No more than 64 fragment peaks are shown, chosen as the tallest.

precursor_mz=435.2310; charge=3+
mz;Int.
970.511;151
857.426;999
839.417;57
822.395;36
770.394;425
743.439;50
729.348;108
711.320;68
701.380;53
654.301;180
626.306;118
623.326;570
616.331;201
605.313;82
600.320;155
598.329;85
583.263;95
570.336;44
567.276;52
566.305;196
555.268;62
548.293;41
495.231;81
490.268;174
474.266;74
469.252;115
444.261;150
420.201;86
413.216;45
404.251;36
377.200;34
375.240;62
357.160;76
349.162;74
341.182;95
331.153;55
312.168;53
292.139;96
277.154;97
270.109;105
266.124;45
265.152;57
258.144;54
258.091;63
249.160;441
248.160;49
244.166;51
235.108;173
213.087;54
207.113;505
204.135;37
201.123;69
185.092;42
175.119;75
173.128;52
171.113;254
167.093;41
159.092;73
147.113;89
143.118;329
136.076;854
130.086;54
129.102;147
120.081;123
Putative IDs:
1. VAYISFGPH[+57.0215]AGK	likely
Annotated peaks: 147.113 [y1]; 204.135 [y2]; 469.252 [y4]; 566.305 [y5]; 623.326 [y6]; 312.168 [y6(2+)]; 770.394 [y7]; 857.426 [y8]; 970.511 [y9]; 171.113 [b2]; 129.102 [y1-H2O]; 130.086 [y1-NH3]; 258.144 [y3-NH3]; 839.417 [y8-H2O]; 143.118 [a2]; 173.128 [internal IS-CO]; 201.123 [internal IS]; 207.113 [internal AY-CO]; 235.108 [internal AY]; 249.160 [internal YI-CO]; 266.124 [internal H[+57.0215]A]; 277.154 [internal YI]; 292.139 [internal PH[+57.0215]]; 349.162 [internal GPH[+57.0215]]; 420.201 [internal GPH[+57.0215]A]; 120.081 [Imm-F]; 136.076 [Imm-Y]

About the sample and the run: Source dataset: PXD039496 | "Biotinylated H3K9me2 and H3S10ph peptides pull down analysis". This sample is of Mus musculus origin. Experimental condition: strain: EGFP-SSC cell line; material: spermatogonial stem cell lysate; treatment: H3S10ph peptide bait; time: 48 h differentiation co-culture; extract: biotin-streptavidin peptide pull-down, on-bead digest. Peptides were produced with trypsin as the protease. The instrument in this experiment was Orbitrap Fusion Lumos. These are deconvoluted peaks, so an ion of higher charge, the precursor included, can appear at its 1+ m/z.